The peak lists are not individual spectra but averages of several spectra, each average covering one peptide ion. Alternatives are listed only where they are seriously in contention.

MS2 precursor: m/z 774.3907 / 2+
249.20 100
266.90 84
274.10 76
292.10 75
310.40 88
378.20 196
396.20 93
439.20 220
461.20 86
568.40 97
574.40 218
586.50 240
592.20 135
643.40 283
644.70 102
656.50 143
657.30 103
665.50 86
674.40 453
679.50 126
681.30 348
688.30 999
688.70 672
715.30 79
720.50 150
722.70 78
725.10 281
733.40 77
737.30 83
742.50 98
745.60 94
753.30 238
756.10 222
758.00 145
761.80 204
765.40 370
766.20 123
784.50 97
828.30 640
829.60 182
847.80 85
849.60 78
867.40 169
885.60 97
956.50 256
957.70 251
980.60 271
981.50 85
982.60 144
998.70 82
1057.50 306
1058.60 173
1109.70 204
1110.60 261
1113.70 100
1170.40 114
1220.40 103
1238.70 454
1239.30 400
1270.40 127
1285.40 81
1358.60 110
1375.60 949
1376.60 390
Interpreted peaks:
m/z 439.20: y4
m/z 681.30: y6 +LE
m/z 828.30: y7 +F
m/z 956.50: y8 +K
m/z 1057.50: y9 +T
m/z 643.40: y11^2 +DL
m/z 725.10: y12^2 +Y
m/z 378.20: b3 +VYD
m/z 592.20: b5 +LT
m/z 720.50: b6 +K
m/z 867.40: b7 +F
m/z 980.60: b8 +L
m/z 1109.70: b9 +E
m/z 1238.70: b10 +E
m/z 1375.60: b11 +H
m/z 688.30: b11^2
m/z 292.10: y3-18
m/z 849.60: b7-18
m/z 1358.60: b11-17
m/z 765.40: p-18^2
m/z 981.50: b8 M+1
m/z 1058.60: y9 M+1
m/z 1376.60: b11 M+1
Best match: VYDLTKFLEEHPG (secure)
Elemental formula: C72H106N16O22 | Monoisotopic mass: 1546.7668 Da | Share of listed intensity explained: 53% | Bonds covered: 11 of 12 | Protein match: Cytochrome b5 (CYB5A, P00167) | Residues: 34-46 | Order not fixed by the main ion series: P12-G13

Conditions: The origin of the sample is Homo sapiens. Acquired with CID fragmentation. Fragment masses are of low resolution, good to about 0.5 m/z.